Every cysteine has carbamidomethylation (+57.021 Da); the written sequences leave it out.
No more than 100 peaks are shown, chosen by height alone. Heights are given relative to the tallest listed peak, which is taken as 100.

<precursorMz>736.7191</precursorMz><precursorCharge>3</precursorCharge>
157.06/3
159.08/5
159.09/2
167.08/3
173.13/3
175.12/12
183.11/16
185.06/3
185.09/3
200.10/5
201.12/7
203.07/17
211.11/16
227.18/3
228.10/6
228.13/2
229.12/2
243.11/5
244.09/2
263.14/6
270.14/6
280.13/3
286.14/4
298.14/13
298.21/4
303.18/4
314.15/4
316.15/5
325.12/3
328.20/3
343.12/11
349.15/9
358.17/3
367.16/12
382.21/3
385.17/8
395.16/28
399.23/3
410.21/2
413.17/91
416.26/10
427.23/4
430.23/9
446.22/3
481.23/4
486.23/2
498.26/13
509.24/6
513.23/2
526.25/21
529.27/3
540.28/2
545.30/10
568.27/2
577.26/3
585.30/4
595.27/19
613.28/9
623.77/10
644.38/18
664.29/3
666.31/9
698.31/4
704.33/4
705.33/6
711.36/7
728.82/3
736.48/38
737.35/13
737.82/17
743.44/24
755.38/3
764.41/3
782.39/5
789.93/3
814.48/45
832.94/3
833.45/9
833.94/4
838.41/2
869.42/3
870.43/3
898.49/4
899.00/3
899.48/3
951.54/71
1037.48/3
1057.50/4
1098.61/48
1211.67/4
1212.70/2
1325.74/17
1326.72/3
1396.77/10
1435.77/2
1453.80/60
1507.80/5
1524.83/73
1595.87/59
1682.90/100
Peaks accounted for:
175.12 → y1 +R
303.18 → y2 +Q
416.26 → y3 +L
545.30 → y4 +E
644.38 → y5 +V
743.44 → y6 +V
814.48 → y7 +A
951.54 → y8 +H
1098.61 → y9 +F
1325.74 → y11 +NL
1396.77 → y12 +A
1453.80 → y13 +G
1524.83 → y14 +A
1595.87 → y15 +A
1682.90 → y16 +S
898.49 → y17^2 +L
211.11 → b2 +[Gln->pyro-Glu]-QV
298.14 → b3 +S
413.17 → b4 +D
526.25 → b5 +L
613.28 → b6 +S
399.23 → y3-17
1435.77 → y13-18
1507.80 → y14-17
789.93 → y15-17^2
832.94 → y16-18^2
280.13 → b3-18
395.16 → b4-18
595.27 → b6-18
666.31 → b7-18
183.11 → a2
270.14 → a3
385.17 → a4
498.26 → a5
159.08 → SA internal
173.13 → LS-28 internal
185.06 → SD-18 internal
200.10 → AAG internal
201.12 → LS internal
203.07 → SD internal
228.13 → NL internal
229.12 → DL internal
243.11 → GAN internal
314.15 → AGAN internal
316.15 → SDL internal
899.00 → y17^2+i
Top candidate: [Gln->pyro-Glu]-QVSDLSAAGANLFHAVVELQR 0.99
Formula: C97H154N28O31
Matched intensity: 76%
Bonds covered: 18 of 20
Protein: Uncharacterized protein (SMACR_02899, A0A8S8ZM51)
Protein positions: 396-416
Species: Sordaria macrospora
Neutral mass: 2207.135 Da
Order not shown by the fragments: Q1-V2, N11-L12

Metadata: The sample was obtained from Sordaria macrospora. Conditions of this sample: material: mycelium; medium: Sordaria Westergaard's medium with 50 nM biotin and 40 mg/L arginine; time: 4 days growth; treatment: biotin boost 10 µM, 30 min; extract: biotin affinity purification (Strep-Tactin). Proteins were cut into peptides with trypsin. Acquisition was done on Q Exactive HF. Where isotope peaks gave a fragment's charge, it was converted to its singly charged m/z.